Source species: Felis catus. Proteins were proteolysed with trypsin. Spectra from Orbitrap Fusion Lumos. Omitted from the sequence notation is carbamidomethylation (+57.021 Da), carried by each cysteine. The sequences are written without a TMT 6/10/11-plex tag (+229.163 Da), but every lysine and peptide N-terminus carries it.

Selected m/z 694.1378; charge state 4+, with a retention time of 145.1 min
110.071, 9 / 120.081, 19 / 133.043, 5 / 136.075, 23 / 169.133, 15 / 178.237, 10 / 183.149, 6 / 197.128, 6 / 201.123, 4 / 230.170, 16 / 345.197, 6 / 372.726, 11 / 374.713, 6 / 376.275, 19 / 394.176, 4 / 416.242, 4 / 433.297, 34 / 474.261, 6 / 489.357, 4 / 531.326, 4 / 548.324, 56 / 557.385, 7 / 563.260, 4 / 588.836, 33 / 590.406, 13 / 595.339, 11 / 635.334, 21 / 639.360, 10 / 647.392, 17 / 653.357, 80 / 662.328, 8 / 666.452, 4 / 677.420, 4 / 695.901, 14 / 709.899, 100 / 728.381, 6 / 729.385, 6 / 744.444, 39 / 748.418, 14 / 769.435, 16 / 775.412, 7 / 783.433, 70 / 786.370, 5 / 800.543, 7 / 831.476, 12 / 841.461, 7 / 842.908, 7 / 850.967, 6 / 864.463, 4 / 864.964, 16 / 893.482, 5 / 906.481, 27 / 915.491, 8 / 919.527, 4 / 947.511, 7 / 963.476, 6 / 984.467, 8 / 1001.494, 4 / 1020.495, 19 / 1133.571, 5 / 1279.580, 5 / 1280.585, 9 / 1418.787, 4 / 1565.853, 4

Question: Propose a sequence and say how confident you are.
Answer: DKPVYDELFYTLSPVN[Deamidated]GK, probability 99%

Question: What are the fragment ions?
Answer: 120.081 -> immonium F; 136.075 -> immonium Y; 169.133 -> int. PV-CO; 197.128 -> int. PV; 201.123 -> int. LS; 230.170 -> cleaved tag; 345.197 -> b1; 372.726 -> y5^2; 376.275 -> y1; 416.242 -> y6^2; 433.297 -> y2; 531.326 -> b5^2; 548.324 -> y3; 588.836 -> b6^2; 647.392 -> y4; 653.357 -> b7^2; 709.899 -> b8^2; 744.444 -> y5; 783.433 -> b9^2; 831.476 -> y6; 864.964 -> b10^2; 906.481 -> b11-H2O^2; 915.491 -> b11^2; 1418.787 -> b8; 1565.853 -> b9

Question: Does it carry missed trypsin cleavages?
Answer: No site was missed.